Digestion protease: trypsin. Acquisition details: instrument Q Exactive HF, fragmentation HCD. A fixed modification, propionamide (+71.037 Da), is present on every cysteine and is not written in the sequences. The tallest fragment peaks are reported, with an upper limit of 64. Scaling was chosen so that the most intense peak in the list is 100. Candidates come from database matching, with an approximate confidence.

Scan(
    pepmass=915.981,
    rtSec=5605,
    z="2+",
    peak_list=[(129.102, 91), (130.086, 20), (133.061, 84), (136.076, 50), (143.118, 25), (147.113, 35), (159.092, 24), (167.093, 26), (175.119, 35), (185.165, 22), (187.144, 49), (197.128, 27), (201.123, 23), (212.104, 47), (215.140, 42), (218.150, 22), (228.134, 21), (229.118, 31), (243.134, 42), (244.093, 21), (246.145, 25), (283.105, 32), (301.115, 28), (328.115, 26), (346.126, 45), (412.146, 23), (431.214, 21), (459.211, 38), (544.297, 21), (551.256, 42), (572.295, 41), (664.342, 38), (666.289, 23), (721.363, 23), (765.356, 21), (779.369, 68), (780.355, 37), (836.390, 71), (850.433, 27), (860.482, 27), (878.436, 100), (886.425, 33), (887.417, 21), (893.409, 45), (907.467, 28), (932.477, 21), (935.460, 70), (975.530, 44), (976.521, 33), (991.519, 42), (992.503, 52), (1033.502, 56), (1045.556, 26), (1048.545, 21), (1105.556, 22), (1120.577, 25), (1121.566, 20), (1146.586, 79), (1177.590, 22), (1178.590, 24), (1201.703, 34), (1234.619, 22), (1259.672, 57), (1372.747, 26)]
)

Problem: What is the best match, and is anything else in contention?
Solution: ETDLLILFKDDYFAK
P(correct): 0.99
Close rivals: none found

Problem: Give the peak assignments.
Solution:
m/z 129.102: y1-H2O
m/z 130.086: y1-NH3
m/z 136.076: Y immonium
m/z 147.113: y1
m/z 201.123: y2-NH3
m/z 218.150: y2
m/z 328.115: b3-H2O
m/z 346.126: b3
m/z 431.214: a4
m/z 459.211: b4
m/z 544.297: a5
m/z 572.295: b5
m/z 886.425: y7
m/z 907.467: precursor-NH3^2
m/z 1033.502: y8
m/z 1146.586: y9
m/z 1259.672: y10
m/z 1372.747: y11

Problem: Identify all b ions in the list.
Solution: b3, b4 and b5.

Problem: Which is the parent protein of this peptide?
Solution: Lupus La protein (SSB, P05455), residues 177 to 191.

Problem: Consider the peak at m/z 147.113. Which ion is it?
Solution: m/z 147.113 is assigned as y1, that is, the last residue (K), charge 1+.